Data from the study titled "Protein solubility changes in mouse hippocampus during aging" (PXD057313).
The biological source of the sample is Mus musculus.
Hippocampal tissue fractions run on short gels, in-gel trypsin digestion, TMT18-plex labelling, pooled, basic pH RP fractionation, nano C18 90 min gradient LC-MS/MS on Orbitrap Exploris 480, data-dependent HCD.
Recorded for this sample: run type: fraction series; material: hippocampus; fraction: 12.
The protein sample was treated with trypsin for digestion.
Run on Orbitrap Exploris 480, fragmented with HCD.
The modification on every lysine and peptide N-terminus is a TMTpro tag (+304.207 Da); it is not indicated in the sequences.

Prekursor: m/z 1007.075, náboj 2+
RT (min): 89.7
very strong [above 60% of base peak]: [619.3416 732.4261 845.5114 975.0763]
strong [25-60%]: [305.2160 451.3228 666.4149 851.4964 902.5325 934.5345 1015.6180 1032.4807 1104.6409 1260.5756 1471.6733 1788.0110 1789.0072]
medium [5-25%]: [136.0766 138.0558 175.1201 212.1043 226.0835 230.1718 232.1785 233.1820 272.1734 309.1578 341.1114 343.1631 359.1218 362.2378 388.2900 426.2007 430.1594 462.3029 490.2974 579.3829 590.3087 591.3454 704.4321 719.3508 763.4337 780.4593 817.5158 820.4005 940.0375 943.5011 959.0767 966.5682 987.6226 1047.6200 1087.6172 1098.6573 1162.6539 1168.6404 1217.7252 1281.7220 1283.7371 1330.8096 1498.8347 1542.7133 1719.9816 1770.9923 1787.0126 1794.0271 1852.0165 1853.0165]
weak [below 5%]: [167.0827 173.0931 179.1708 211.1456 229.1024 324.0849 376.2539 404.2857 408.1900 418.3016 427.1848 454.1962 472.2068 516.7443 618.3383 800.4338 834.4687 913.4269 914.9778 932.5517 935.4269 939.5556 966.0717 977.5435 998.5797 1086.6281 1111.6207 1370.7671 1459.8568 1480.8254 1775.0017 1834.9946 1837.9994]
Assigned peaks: {"451.3228": "y1 +K", "579.3829": "y2 +Q", "666.4149": "y3 +S", "780.4593": "y4 +N", "851.4964": "y5 +A", "1111.6207": "y7 +LM[+15.9949]", "1168.6404": "y8 +G", "1281.7220": "y9 +I", "362.2378": "b1 +G", "490.2974": "b2 +Q", "619.3416": "b3 +E", "732.4261": "b4 +L", "845.5114": "b5 +I", "902.5325": "b6 +G", "1015.6180": "b7 +L", "1162.6539": "b8 +M[+15.9949]", "763.4337": "y4-NH3", "834.4687": "y5-NH3", "934.5345": "y6-CH4SO", "1047.6200": "y7-CH4SO", "1104.6409": "y8-CH4SO", "1217.7252": "y9-CH4SO", "1330.8096": "y10-CH4SO", "1459.8568": "y11-CH4SO", "1098.6573": "b8-CH4SO", "1283.7371": "b10-CH4SO", "1370.7671": "b11-CH4SO", "1498.8347": "b12-CH4SO", "462.3029": "a2", "591.3454": "a3", "704.4321": "a4", "817.5158": "a5", "987.6226": "a7", "975.0763": "precursor-CH4SO++", "305.2160": "intact tag"}
Interpretation: GQELIGLM[+15.9949]ANSQK
Match confidence: secure
Monoisotopic mass: 2012.1222 Da
Share of listed intensity explained: 57%
Source protein: Synaptosomal-associated protein 47 (Snap47, Q8R570)
Position in protein: 119-131
Organism: Mus musculus
Order taken from the database: none